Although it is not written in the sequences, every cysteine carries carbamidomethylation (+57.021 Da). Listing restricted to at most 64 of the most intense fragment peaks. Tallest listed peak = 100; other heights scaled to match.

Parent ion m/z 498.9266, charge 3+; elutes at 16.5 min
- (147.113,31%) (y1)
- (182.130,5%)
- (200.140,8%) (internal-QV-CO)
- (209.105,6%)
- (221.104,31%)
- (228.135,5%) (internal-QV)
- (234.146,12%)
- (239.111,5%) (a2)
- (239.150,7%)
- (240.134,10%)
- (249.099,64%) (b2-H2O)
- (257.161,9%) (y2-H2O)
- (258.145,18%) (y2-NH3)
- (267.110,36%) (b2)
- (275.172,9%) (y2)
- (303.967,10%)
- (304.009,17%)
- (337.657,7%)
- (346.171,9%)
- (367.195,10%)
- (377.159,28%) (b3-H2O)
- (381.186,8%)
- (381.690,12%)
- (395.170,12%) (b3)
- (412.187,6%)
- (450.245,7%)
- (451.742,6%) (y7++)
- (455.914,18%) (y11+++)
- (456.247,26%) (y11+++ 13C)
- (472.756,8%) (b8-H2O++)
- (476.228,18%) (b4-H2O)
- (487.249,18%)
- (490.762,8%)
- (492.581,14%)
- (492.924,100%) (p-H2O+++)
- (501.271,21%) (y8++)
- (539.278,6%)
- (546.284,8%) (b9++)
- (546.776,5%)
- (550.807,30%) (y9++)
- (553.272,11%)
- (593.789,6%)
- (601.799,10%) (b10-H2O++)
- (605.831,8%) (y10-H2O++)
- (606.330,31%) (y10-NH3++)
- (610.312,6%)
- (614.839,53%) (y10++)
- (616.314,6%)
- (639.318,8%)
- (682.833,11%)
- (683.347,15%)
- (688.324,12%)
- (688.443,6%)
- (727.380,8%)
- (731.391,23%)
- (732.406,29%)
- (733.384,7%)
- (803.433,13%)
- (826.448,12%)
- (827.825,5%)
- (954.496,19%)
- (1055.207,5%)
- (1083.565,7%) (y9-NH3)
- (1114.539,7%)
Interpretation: EHQVVVRNEEQK - very high, 99%
Modifications: none; Elemental formula: C62H103N21O22; Error: -0.5 ppm; Explained intensity: 58%; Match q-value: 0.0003; Species: Bos taurus; Residues the ladder does not order: V6-E9

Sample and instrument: Derived from Bos taurus. For digestion, trypsin was used. Acquisition: HCD on Q Exactive.